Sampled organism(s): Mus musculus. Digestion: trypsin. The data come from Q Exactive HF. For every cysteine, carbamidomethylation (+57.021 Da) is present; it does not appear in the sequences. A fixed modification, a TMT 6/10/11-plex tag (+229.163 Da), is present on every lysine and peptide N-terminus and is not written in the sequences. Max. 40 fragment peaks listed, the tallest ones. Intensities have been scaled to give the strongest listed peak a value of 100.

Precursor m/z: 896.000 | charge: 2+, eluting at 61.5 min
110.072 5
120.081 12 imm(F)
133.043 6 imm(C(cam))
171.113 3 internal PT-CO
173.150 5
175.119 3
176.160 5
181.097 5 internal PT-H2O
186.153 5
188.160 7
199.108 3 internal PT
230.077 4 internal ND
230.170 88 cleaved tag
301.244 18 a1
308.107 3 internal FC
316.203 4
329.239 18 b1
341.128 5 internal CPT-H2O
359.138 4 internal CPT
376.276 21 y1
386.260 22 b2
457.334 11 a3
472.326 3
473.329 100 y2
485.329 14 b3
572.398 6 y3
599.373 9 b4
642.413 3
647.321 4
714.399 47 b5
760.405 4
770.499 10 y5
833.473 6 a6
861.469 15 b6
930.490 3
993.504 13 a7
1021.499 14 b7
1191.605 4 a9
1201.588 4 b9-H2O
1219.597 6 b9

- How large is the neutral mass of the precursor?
  From (m/z − 1.00728) × 2 we get 1789.985 Da.

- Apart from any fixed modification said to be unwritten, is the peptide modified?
  Negative.

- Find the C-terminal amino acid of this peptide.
  Lysine, symbol K.

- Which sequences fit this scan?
  VGVNDFCPTVPK [0.99]

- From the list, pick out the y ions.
  y1, y2, y3 and y5.